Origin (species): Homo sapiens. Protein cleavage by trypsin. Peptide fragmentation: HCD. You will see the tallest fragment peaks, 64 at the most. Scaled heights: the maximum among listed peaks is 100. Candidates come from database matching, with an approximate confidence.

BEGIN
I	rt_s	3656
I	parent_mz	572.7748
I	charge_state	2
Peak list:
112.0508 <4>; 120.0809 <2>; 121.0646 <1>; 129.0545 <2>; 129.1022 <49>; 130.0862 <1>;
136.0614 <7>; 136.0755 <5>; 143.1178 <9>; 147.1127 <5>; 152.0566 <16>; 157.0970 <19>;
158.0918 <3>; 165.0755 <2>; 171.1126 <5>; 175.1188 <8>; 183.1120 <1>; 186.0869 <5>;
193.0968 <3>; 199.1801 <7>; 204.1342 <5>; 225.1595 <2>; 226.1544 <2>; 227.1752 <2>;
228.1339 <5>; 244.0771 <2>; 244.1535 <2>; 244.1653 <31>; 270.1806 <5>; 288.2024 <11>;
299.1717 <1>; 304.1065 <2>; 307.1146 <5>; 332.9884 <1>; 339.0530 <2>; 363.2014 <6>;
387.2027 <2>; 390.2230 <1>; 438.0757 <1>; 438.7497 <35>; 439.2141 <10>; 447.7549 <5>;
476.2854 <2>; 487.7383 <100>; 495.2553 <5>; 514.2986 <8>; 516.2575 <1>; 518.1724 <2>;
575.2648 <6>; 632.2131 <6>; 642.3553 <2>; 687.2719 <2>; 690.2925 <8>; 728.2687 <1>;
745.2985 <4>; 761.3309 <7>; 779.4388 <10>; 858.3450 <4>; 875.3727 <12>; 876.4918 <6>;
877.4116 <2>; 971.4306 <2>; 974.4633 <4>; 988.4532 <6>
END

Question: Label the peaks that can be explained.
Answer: 147.1127 (y1), 244.1653 (y2), 575.2648 (y5), 690.2925 (y6), 761.3309 (y7), 875.3727 (y8), 988.4532 (y9), 157.0970 (b1), 270.1806 (b2), 130.0862 (y1-NH3), 226.1544 (y2-H2O), 858.3450 (y8-NH3), 971.4306 (y9-NH3), 129.1022 (a1), 299.1717 (INA internal)

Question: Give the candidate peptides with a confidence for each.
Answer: [+43.0058]-IINADSEDPK [99%]

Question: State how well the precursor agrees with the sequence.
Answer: Calc. m/z 572.7777, error -5.0 ppm.